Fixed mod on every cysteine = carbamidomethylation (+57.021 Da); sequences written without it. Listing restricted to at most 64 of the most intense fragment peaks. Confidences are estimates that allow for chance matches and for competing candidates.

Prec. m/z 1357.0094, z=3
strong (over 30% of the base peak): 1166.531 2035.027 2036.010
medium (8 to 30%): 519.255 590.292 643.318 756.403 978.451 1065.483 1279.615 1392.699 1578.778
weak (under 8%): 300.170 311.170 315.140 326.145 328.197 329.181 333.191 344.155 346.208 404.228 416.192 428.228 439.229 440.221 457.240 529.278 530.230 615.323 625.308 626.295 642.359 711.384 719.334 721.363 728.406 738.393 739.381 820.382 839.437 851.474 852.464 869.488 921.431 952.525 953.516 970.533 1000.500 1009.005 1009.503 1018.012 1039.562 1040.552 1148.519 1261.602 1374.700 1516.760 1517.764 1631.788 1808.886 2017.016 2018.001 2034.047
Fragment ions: none made
Best candidate: no reliable match
Measured neutral mass: 4068.006 Da

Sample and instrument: This sample is of Homo sapiens origin. Experimental condition: strain: M9-ENL1; material: cell lysate; extract: neutravidin pull-down with biotinylated micheliolide probe. Digest: trypsin. Note that the data were acquired on Q Exactive Plus with HCD fragmentation.